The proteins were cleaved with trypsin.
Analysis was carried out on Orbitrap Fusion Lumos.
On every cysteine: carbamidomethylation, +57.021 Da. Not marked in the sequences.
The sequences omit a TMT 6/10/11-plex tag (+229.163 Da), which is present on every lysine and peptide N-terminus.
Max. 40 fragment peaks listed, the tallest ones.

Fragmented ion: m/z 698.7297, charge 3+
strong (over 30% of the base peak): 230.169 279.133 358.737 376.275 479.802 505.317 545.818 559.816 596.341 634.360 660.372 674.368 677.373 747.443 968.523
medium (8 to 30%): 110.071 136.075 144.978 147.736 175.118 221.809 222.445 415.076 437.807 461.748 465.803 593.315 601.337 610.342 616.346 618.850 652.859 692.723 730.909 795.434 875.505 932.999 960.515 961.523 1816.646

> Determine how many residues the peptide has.
The peptide is 11 residues long.

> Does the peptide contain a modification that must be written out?
No, nothing to report.

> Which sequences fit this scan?
KELECTQLEEK
Conf.: 0.99

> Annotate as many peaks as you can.
376.275 -> y1, 505.317 -> y2, 634.360 -> y3, 747.443 -> y4, 875.505 -> y5, 358.737 -> b2^2, 479.802 -> b4^2, 559.816 -> b5^2, 610.342 -> b6^2, 674.368 -> b7^2, 730.909 -> b8^2, 795.434 -> b9^2, 616.346 -> y3-H2O, 601.337 -> b6-H2O^2, 692.723 -> precursor-H2O^3, 230.169 -> cleaved tag

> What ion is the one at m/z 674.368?
m/z 674.368 is labelled b7^2, which refers to the first 7 residues (KELECTQ), charge 2+.

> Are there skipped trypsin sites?
missed=1; after K1.

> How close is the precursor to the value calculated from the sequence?
By calculation the m/z is 698.7288, which means an error of +1.2 ppm.

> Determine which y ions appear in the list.
y1, y2, y3, y4 and y5.